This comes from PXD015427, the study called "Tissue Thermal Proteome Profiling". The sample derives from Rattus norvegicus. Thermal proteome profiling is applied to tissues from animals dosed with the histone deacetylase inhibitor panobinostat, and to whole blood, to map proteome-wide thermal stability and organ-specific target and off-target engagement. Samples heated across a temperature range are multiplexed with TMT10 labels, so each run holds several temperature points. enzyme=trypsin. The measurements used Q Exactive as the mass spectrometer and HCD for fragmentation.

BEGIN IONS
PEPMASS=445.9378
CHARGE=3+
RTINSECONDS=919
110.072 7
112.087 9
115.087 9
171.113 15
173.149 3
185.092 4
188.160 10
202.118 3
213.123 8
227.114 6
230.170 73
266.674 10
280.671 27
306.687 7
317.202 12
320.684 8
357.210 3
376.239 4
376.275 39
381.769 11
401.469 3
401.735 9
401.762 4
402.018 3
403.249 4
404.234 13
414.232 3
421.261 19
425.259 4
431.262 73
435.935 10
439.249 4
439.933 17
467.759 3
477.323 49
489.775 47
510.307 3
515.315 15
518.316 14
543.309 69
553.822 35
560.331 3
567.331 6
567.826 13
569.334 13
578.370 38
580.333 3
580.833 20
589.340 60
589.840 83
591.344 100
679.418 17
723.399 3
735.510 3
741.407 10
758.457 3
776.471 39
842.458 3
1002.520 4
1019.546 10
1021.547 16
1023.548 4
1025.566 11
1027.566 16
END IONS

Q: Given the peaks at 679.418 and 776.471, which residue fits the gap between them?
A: Subtraction gives 97.053, which matches the residue mass of proline (P) (97.053).

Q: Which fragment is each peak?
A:
| m/z | ion |
|---|---|
| 376.28 | y1 |
| 477.32 | y2 |
| 578.37 | y3 |
| 679.42 | y4 |
| 776.47 | y5 |
| 510.31 | y7++ |
| 317.20 | b1 |
| 404.23 | b2 |
| 560.33 | b3 |
| 280.67 | b3++ |
| 758.46 | y5-H2O |
| 543.31 | b3-NH3 |
| 320.68 | b4-NH3++ |
| 741.41 | b5-NH3 |
| 842.46 | b6-NH3 |
| 376.24 | a2 |
| 439.93 | p-H2O+++ |
| 112.09 | imm(R-NH3) |
| 230.17 | whole tag |

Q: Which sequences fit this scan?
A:
* (tmt)-SSRPTTTK(tmt): 0.99